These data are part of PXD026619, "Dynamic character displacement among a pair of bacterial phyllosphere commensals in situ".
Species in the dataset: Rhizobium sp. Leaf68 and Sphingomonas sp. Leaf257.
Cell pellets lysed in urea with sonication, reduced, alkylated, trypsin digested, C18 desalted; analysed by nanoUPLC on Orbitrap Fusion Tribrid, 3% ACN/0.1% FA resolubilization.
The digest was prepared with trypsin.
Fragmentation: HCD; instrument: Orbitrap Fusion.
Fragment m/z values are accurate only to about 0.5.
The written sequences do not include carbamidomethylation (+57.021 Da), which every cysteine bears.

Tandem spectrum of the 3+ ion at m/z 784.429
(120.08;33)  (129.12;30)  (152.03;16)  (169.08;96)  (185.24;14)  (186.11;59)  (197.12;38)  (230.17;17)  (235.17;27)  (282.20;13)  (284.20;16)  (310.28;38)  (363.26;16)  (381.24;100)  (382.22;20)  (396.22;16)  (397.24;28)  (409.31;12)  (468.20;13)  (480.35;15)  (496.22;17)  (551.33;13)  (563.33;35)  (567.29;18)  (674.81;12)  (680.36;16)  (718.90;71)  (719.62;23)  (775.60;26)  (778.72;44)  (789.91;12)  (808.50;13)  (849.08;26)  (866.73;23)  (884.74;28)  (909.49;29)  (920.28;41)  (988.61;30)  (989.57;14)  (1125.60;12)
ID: QGLDVAAFLPTIHGVQSVETIR
Match probability: 0.90
Runners-up: nothing close
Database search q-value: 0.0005
Observed mass: 2350.265 Da
Order not fixed by the main ion series: Q1-G2, L3-V5, P10-I12, G14-R22
Ions assigned: {"988.61": "y_9", "1125.60": "y_10", "563.33": "y_10++", "718.90": "y_13++", "775.60": "y_14++", "849.08": "y_15++", "884.74": "y_16++", "920.28": "y_17++", "186.11": "b_2", "169.08": "b_2-NH3", "282.20": "b_3-NH3", "396.22": "b_4-H2O", "397.24": "b_4-NH3", "496.22": "b_5-NH3", "567.29": "b_6-NH3", "778.72": "prec-H2O+++", "120.08": "F immonium", "989.57": "y_9 isotope"}